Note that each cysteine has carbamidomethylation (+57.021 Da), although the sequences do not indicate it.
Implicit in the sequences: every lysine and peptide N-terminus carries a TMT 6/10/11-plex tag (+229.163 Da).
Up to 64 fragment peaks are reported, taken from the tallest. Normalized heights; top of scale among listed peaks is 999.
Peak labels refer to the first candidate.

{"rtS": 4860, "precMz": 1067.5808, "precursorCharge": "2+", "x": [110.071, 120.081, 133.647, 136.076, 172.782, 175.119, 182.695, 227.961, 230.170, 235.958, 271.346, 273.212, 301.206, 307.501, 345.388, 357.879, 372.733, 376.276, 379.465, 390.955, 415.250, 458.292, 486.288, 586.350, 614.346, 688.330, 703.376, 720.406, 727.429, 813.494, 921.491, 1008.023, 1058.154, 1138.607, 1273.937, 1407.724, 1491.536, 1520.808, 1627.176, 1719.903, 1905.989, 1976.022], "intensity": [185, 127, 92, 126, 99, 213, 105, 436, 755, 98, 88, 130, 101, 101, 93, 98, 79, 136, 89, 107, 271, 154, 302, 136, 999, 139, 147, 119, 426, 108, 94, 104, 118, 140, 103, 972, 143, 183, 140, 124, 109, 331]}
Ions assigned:
175.119 y(1) +R
720.406 y(6)
1407.724 y(12)
1520.808 y(13) +I
1719.903 y(15) +AQ
301.206 b(1) +A
415.250 b(2) +N
486.288 b(3) +A
614.346 b(4) +Q
727.429 b(5) +I
1138.607 b(9)
703.376 y(6)-NH3
273.212 a(1)
458.292 a(3)
586.350 a(4)
688.330 int(PENAYL)
120.081 imm(F)
136.076 imm(Y)
230.170 whole tag
Proposed peptides:
1. ANAQIPENAYLPTSIFR: 99%
Modifications: only the fixed ones | Elemental formula: C94[13C]4H153N24[15N]O28 | Neutral mass: 2133.147 Da

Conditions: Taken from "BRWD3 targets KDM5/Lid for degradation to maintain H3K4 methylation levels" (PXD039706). This sample is of Drosophila melanogaster origin. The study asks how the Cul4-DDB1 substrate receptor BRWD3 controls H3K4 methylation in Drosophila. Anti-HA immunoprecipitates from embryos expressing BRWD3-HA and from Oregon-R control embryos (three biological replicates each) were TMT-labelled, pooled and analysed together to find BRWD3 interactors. Sample conditions: material: embryos; time: 18-24 h after egg laying; extract: anti-HA immunoprecipitation; mixed conditions: BRWD3-HA IP and Oregon-R control IP, 3 replicates each. Peptides were produced with trypsin as the protease. Mass spectrometer: Orbitrap Fusion. Fragmentation method: HCD.